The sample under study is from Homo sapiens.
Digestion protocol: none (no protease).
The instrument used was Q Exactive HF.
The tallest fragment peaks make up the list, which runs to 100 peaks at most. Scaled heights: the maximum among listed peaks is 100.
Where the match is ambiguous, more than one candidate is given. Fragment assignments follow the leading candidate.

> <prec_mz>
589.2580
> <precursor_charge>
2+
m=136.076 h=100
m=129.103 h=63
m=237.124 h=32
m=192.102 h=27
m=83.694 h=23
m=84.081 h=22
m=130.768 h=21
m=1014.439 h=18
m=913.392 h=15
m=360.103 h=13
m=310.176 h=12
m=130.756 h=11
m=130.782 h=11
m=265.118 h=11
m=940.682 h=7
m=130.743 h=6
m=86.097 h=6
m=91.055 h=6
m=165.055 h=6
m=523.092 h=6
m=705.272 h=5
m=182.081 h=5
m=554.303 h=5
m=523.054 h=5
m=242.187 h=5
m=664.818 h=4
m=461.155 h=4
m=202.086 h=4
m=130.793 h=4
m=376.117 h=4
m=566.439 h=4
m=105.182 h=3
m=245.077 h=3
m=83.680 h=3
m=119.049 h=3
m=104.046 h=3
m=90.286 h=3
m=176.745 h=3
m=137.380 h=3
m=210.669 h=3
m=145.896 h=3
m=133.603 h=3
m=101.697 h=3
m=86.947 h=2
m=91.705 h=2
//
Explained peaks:
* 182.081 = y1+
* 310.176 = y2+
* 554.303 = y4+
* 913.392 = y7+
* 1014.439 = y8+
* 265.118 = b2+
* 237.124 = a2+
* 242.187 = internal LK
* 245.077 = internal DE
* 360.103 = internal DED
* 376.117 = internal EDM
* 84.081 = immonium K-NH3
* 86.097 = immonium L/I
* 136.076 = immonium Y
Assignment: YTDEDMLKY (prob. 99%)
Mods: none | Formula: C52H76N10O19S | Theoretical neutral mass: 1176.5009 Da | Error: +0.5 ppm | Matched intensity: 50% | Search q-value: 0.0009 | Precursor neutral mass: 1176.501 Da